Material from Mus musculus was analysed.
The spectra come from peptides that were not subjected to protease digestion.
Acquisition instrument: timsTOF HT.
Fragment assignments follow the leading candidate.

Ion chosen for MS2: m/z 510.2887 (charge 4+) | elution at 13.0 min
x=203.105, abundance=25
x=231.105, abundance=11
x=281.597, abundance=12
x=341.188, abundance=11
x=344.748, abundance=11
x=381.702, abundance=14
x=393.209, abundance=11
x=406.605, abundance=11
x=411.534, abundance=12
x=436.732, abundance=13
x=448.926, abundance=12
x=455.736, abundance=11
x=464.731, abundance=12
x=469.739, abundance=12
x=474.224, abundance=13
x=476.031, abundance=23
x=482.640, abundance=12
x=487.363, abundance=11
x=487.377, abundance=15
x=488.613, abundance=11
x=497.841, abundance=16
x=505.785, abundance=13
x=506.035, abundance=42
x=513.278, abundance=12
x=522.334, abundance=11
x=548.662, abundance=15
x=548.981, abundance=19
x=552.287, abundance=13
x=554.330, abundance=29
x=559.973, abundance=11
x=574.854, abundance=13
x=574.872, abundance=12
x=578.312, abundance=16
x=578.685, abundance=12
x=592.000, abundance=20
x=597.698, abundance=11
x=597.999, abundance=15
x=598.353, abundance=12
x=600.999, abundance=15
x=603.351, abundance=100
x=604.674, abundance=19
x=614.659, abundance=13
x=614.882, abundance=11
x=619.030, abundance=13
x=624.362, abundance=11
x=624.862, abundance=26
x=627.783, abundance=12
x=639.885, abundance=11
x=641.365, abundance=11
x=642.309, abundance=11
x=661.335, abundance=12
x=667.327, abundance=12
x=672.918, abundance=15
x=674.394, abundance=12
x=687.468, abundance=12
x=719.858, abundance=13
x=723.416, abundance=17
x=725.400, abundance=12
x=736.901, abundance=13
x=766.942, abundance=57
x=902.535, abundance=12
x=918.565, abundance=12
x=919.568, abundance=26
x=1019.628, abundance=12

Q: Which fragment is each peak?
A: y4 at 487.363; y6 +SI at 687.468; y9 +SGS at 918.565; y10 +T at 1019.628; y13++ +AEK at 674.394; y15++ +AN at 766.942; y16+++ +K at 554.330; y17+++ +F at 603.351; b7++ at 381.702; b14++ at 719.858; b13-H2O++ at 667.327; a2 at 203.105; prec-H2O++++ at 505.785; prec-NH3++++ at 506.035

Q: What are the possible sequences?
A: TEFKANAEKTSGSSIKIVK [99%]

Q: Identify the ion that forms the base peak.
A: m/z 603.351: y17+++, the last 17 residues (FKANAEKTSGSSIKIVK), charge 3+.